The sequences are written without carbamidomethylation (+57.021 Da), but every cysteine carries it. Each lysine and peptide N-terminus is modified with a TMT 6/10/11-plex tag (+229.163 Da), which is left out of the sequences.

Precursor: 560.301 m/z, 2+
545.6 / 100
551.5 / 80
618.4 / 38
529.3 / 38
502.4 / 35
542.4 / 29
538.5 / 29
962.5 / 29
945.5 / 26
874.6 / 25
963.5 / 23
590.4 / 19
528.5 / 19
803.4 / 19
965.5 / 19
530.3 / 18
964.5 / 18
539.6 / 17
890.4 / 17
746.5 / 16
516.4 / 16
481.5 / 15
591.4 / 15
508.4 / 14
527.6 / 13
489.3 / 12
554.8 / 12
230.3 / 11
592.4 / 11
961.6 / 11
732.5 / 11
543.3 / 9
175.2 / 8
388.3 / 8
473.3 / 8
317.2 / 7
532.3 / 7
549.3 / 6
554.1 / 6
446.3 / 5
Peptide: SATEQQAR 99%
Chemical formula: C42[13C]4H79N14[15N]O17
Theoretical neutral mass: 1118.5883 Da
Matched intensity: 37%
Backbone bonds with an ion: 7 of 7
Protein: Disks large homolog 5 (DLG5, Q8TDM6)
Position in protein: 1404-1411
Organism: Homo sapiens
Ions assigned:
545.6 / 100 [?]
551.5 / 80 [precursor-H2O++]
618.4 / 38 [b4]
529.3 / 38 [?]
502.4 / 35 [y4]
542.4 / 29 [?]
538.5 / 29 [?]
962.5 / 29 [?]
945.5 / 26 [b7]
874.6 / 25 [b6]
963.5 / 23 [?]
590.4 / 19 [a4]
528.5 / 19 [?]
803.4 / 19 [y7]
965.5 / 19 [?]
530.3 / 18 [?]
964.5 / 18 [?]
539.6 / 17 [?]
890.4 / 17 [?]
746.5 / 16 [b5]
516.4 / 16 [?]
481.5 / 15 [?]
591.4 / 15 [?]
508.4 / 14 [?]
527.6 / 13 [?]
489.3 / 12 [b3]
554.8 / 12 [?]
230.3 / 11 [?]
592.4 / 11 [?]
961.6 / 11 [?]
732.5 / 11 [y6]
543.3 / 9 [?]
175.2 / 8 [y1]
388.3 / 8 [b2]
473.3 / 8 [?]
317.2 / 7 [b1]
532.3 / 7 [?]
549.3 / 6 [?]
554.1 / 6 [?]
446.3 / 5 [?]

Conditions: The sample was taken from Homo sapiens. For digestion, trypsin was used. Instrument: Orbitrap Fusion Lumos, CID. Low-resolution MS/MS; allow 0.5 m/z on fragment masses.